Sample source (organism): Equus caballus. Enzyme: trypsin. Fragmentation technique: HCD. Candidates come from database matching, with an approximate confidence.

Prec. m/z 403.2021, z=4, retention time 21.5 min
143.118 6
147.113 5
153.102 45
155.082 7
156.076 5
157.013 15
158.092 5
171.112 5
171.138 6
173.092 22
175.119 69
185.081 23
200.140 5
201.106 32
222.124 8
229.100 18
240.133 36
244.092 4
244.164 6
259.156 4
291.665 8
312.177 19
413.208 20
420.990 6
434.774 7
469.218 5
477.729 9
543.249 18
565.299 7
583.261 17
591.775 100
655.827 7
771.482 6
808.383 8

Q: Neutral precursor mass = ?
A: 1608.779 Da; that is (m/z − 1.00728) times 4.

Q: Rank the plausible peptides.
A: VAEKPMENENRHR (confidence 0.99)

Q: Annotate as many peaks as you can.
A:
175.119,y1
312.177,y2
291.665,y4++
413.208,y6++
477.729,y7++
543.249,y8++
591.775,y9++
655.827,y10++
171.112,b2
158.092,y1-NH3
565.299,y4-NH3
808.383,y6-NH3
469.218,y7-NH3++
583.261,y9-NH3++
153.102,b2-H2O
143.118,a2
201.106,internal PM-CO
229.100,internal PM
244.092,internal EN